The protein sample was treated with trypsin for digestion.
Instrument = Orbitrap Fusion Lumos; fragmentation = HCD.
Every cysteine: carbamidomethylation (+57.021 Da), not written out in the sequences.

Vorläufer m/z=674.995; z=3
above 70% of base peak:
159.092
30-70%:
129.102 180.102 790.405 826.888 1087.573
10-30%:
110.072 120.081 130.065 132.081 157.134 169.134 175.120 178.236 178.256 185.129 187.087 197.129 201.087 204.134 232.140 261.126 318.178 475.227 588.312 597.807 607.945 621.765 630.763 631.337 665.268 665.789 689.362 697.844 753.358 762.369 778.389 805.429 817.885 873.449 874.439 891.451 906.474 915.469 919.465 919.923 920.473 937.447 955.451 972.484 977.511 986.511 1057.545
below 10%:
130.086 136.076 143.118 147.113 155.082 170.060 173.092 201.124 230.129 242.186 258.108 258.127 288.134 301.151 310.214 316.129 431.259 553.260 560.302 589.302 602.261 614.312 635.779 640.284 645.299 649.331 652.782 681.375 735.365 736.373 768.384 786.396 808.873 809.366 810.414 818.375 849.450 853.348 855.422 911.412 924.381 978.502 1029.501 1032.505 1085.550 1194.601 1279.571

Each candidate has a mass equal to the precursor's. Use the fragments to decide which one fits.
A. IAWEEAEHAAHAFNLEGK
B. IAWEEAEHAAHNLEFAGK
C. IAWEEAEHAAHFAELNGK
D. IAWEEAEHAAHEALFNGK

Answer: C
Count the b and y ions that match: 14 for A, 13 for B, 17 for C and 14 for D.

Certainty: very strong
Fragment assignments:
- Imm-H, 110.072
- Imm-F, 120.081
- y1-H2O, 129.102
- y1-NH3, 130.086
- y1, 147.113
- a2, 157.134
- Imm-W, 159.092
- b2, 185.129
- y2, 204.134
- y3-NH3, 301.151
- y3, 318.178
- y4, 431.259
- y5, 560.302
- y11++, 597.807
- y6-NH3, 614.312
- y6, 631.337
- y13++, 697.844
- y14-H2O++, 753.358
- y14++, 762.369
- y15-H2O++, 817.885
- y15-NH3++, 818.375
- y15++, 826.888
- y16-NH3++, 911.412
- y8, 915.469
- y16++, 919.923
- y17++, 955.451
- y9, 986.511
- y10, 1057.545
- y11, 1194.601